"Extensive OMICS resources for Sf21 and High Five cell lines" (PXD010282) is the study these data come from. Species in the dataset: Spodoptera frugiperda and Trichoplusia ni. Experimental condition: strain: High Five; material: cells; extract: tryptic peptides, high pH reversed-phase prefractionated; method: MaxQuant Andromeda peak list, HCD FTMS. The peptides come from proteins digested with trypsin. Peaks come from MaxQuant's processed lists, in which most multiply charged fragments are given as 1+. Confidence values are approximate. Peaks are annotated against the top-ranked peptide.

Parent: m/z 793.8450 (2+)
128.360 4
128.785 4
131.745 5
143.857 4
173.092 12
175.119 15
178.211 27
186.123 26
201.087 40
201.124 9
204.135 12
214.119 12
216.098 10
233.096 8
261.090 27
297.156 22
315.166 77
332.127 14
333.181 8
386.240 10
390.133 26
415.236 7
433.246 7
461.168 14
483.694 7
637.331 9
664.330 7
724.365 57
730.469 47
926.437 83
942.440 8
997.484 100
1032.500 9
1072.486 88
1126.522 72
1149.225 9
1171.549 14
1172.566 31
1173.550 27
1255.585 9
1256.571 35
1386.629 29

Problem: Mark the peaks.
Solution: 175.119 y1 +R, 637.331 y5, 724.365 y6 +S, 926.437 y8 +MA, 997.484 y9 +A, 1126.522 y10 +E, 1255.585 y11 +E, 1386.629 y12 +M, 201.087 b2 +AE, 332.127 b3 +M, 461.168 b4 +E, 173.092 a2, 233.096 int EM-CO, 261.090 int EM, 390.133 int EME

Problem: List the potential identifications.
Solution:
1. AEMEEAMASAEYVR (confidence 0.99)